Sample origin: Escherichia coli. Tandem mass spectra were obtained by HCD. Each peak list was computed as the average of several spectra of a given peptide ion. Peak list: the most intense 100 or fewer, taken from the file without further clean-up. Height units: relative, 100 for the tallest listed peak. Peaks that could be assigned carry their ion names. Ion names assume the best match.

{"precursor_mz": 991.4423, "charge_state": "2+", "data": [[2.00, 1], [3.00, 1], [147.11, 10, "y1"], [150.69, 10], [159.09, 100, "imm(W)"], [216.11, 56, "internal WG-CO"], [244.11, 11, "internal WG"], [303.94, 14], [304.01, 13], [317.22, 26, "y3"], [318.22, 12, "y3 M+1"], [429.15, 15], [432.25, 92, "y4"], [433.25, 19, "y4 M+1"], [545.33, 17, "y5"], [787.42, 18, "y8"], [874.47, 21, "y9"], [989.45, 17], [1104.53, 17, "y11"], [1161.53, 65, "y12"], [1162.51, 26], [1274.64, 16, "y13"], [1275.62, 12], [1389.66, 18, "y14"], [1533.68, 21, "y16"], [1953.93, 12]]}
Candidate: FDWGSDLGDDSGNAIN(+0.98)GIK
Probability: 0.99
Matched intensity: 81% | Bonds covered: 11 of 18 | Protein match: Nucleoside-specific channel-forming protein Tsx (tsx, P0A927) | Position in protein: 211-229 | Protein's organism: Escherichia coli | Stretches of unproven order: F1-W3, G4-S5, G12-A14, G17-I18